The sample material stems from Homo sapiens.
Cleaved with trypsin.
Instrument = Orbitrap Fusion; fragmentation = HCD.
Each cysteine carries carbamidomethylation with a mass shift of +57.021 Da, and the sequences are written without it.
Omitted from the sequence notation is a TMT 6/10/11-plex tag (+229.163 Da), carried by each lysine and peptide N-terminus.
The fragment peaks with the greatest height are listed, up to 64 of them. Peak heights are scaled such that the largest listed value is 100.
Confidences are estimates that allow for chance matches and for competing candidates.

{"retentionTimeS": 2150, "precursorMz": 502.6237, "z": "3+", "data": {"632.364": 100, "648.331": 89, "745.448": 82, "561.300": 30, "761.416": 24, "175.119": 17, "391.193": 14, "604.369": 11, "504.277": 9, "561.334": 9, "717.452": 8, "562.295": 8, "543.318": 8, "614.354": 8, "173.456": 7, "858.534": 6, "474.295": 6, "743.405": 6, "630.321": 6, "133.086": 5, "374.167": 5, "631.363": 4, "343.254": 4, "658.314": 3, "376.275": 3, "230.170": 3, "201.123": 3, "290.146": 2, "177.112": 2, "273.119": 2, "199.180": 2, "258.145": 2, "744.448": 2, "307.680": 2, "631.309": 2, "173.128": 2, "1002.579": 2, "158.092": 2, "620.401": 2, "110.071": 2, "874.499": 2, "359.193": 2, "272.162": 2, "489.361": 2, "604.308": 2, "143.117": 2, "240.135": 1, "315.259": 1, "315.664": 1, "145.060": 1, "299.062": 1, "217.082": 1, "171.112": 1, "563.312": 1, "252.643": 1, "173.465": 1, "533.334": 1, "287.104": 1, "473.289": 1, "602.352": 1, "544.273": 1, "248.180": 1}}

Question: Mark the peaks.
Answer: {"143.12": "internal GL-CO", "145.06": "internal SG", "158.09": "y1-NH3", "171.11": "internal GL", "173.13": "internal LS-CO", "175.12": "y1", "201.12": "internal LS", "217.08": "internal TD", "230.17": "cleaved tag", "240.14": "internal LSG-H2O", "252.64": "y4^2", "258.15": "internal LSG", "272.16": "internal SAL", "273.12": "y2-NH3", "290.15": "y2", "315.26": "a1", "315.66": "y6-H2O^2", "343.25": "b1", "359.19": "internal SGLT", "374.17": "y3-NH3", "391.19": "y3", "474.30": "b2", "504.28": "y4", "533.33": "a3", "543.32": "b3-H2O", "544.27": "y5-NH3", "561.30": "y5", "604.37": "a4", "614.35": "b4-H2O", "630.32": "y6-H2O", "631.31": "y6-NH3", "632.36": "b4", "648.33": "y6", "717.45": "a5", "743.41": "y7-H2O", "745.45": "b5", "761.42": "y7", "858.53": "b6", "874.50": "y8", "1002.58": "b8"}

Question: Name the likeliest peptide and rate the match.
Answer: {"LMSALLSGLTDR": 0.99}